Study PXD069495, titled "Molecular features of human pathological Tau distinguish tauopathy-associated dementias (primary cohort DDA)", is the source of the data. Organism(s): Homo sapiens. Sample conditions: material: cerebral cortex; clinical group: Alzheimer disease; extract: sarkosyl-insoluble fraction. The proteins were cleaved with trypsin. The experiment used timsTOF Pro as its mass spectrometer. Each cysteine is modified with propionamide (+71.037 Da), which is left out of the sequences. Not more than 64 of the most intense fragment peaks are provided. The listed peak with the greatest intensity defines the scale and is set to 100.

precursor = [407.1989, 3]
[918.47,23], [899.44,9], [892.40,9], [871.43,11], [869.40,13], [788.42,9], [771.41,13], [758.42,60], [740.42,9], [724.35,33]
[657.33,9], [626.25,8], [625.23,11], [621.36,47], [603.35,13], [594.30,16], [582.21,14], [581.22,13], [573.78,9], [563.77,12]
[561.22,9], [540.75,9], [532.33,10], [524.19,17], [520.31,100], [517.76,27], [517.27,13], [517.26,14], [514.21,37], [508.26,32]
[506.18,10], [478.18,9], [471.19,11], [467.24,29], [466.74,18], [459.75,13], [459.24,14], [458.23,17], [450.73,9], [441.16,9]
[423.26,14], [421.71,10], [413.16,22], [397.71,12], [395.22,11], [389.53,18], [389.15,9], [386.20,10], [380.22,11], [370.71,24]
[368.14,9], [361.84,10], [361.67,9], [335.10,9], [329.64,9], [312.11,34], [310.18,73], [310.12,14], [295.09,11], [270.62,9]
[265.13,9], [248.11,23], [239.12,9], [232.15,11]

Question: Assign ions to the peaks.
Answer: 310.18 y(2) +YK, 423.26 y(3) +L, 520.31 y(4) +P, 621.36 y(5) +T, 758.42 y(6) +H, 466.74 y(7)++ +C, 517.26 y(8)++ +T, 603.35 y(5)-H2O, 740.42 y(6)-H2O, 370.71 y(6)-H2O++, 458.23 y(7)-NH3++, 508.26 y(8)-H2O++, 581.22 b(5)-H2O, 892.40 b(8)-H2O, 413.16 int TCH, 514.21 int TCHT

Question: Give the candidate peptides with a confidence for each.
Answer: GETCHTPLYK
Certainty: secure, 99%

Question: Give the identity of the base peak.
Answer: m/z 520.31: y(4), the last 4 residues (PLYK), charge 1+.

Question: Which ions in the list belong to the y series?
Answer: y2, y3, y4, y5, y6, y7 and y8.

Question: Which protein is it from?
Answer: Contactin-associated protein 1 (CNTNAP1, P78357), residues 573 to 582.